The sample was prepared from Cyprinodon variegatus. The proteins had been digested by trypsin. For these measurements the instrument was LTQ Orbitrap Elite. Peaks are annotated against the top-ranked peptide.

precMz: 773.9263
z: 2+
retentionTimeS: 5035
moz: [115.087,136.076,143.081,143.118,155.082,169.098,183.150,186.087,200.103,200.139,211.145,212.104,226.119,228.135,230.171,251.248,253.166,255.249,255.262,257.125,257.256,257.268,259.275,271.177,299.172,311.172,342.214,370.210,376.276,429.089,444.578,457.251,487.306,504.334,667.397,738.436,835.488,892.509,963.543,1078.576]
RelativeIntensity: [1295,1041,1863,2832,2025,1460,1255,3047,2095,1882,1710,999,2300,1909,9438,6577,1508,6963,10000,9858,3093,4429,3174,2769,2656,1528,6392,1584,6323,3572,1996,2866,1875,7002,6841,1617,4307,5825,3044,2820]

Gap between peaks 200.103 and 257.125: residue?
The two peaks differ by 57.022; this matches glycine (G), residue mass 57.021.

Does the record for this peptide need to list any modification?
Yes (a TMT 6/10/11-plex tag on K14).

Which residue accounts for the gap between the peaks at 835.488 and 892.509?
Gap 57.021: glycine (G), residue mass 57.021.

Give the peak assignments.
y1 +K(tmt) 376.276; y2 +Q 504.334; y3 +Y 667.397; y4 +A 738.436; y5 +P 835.488; y6 +G 892.509; y7 +A 963.543; y8 +D 1078.576; b2 +AA 143.081; b3 +G 200.103; b4 +G 257.125; b5 +I 370.210; y2-NH3 487.306; a2 115.087; a5 342.214; int AGG 186.087; int AGP 226.119; int GGI 228.135; int AGGI 299.172; immonium Y 136.076; whole tag 230.171

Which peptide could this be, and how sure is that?
AAGGIVDAGPAYQK(tmt) [99%]

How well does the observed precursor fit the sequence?
Computed m/z 773.9250, giving +1.7 ppm error.

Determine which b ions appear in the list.
b2, b3, b4 and b5.

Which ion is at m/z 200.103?
You are looking at b3 at m/z 200.103, which corresponds to the first 3 residues (AAG), charge 1+.

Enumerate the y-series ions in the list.
y1, y2, y3, y4, y5, y6, y7 and y8.